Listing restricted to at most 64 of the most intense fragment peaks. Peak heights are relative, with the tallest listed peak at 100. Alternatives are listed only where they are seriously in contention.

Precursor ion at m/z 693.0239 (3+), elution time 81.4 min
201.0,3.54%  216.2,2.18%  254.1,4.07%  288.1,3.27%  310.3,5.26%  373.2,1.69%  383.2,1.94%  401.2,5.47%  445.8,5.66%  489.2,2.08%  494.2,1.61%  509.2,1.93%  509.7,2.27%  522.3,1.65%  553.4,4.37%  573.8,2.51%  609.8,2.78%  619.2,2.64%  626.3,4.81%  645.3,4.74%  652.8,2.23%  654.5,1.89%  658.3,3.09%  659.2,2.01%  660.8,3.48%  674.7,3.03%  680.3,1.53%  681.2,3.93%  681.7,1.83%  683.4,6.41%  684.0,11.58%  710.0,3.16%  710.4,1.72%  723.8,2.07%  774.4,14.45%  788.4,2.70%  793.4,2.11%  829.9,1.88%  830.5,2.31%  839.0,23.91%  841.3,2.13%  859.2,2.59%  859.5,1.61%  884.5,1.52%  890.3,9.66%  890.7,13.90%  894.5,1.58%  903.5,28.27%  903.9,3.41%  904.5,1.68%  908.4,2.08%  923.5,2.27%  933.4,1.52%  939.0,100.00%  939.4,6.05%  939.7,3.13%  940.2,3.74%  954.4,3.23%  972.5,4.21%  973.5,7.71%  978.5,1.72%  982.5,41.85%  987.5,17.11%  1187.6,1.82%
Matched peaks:
b2	201.0
b3-18	254.1
y2	310.3
b4	401.2
y7^2	445.8
y9^2	553.4
y12^2	710.0
y13^2	774.4
b7	788.4
y6	793.4
y14^2	839.0
b8-18	841.3
y7	890.7
y15^2	903.5
y16^2	939.0
b9-18	954.4
b9	972.5
y17^2	982.5
b11	1187.6
Rank 1: LSAEEEEAISKPIQIEYK [0.99]
Precursor mass error: -6.2 ppm | Intensity explained: 64% | Bond coverage: 11 of 17 | Source protein: ABC transporter domain-containing protein (AB1Y20_005877, A0AB34J0P1) | Residues: 772-789 | Precursor neutral mass: 2076.050 Da | Order not fixed by the main ion series: A8-I9, S10-K11, I13-E16, Y17-K18

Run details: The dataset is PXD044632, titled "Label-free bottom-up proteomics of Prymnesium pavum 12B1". In terms of species, the sample is from Prymnesium parvum. Sample conditions: strain: 12B1; material: lyophilized cell pellet; extract: tryptic peptides (urea/SDS lysate). Proteolysis: trypsin. Note that the data were acquired on Orbitrap Fusion with CID fragmentation. Fragment masses are of low resolution, good to about 0.5 m/z.